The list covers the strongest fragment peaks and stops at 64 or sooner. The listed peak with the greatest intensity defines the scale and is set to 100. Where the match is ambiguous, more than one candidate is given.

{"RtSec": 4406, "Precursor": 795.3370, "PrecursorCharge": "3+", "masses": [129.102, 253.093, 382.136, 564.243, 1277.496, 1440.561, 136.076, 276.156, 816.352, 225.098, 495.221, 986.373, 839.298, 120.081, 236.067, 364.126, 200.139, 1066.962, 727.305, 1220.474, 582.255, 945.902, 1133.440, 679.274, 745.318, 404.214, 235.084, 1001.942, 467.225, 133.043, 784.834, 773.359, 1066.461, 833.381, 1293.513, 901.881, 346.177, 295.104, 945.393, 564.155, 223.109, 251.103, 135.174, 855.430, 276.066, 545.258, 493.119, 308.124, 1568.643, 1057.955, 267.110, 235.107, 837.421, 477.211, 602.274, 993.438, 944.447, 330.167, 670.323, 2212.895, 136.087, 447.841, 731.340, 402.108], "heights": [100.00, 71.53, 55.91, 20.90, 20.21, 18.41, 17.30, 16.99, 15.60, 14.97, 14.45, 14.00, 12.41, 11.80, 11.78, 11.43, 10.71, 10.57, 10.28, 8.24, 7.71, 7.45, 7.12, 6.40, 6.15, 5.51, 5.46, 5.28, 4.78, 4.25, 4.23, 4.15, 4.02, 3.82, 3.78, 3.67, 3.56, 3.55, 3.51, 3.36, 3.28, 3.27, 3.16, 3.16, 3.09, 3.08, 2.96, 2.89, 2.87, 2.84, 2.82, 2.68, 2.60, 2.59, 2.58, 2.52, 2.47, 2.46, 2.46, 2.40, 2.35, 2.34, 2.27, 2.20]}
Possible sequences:
* DHEISYAKYGSFFC(+57.02)DC(+57.02)GAKE [confident]
Modified residues: carbamidomethylation on C14 and carbamidomethylation on C16; Calculated mass: 2382.9885 Da
Peak annotations: 120.081 is imm(F), 133.043 is imm(C(cam)), 136.076 is imm(Y), 200.139 is int. AK, 223.109 is int. SY-CO, 225.098 is a2, 235.084 is b2-H2O, 235.107 is int. YA, 251.103 is int. SY, 253.093 is b2, 267.110 is int. HE, 276.066 is int. C(+57.02)D, 276.156 is y2, 308.124 is int. YGS, 330.167 is y3-NH3, 364.126 is b3-H2O, 382.136 is b3, 404.214 is y4, 467.225 is a4, 477.211 is b4-H2O, 493.119 is int. C(+57.02)DC(+57.02)G, 495.221 is b4, 545.258 is b9-H2O++, 564.243 is y5, 582.255 is b5, 679.274 is y6, 727.305 is b6-H2O, 745.318 is b6, 773.359 is b13++, 784.834 is y13++, 816.352 is b7, 839.298 is y7, 901.881 is y15++, 944.447 is b8, 945.393 is y16++, 945.902 is y16++ M+1, 986.373 is y8, 1001.942 is y17++, 1057.955 is y18-NH3++, 1066.461 is y18++, 1133.440 is y9, 1220.474 is y10, 1277.496 is y11, 1440.561 is y12, 1568.643 is y13

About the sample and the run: Protease used: Asp-N. These are HCD spectra acquired on Orbitrap Exploris 480.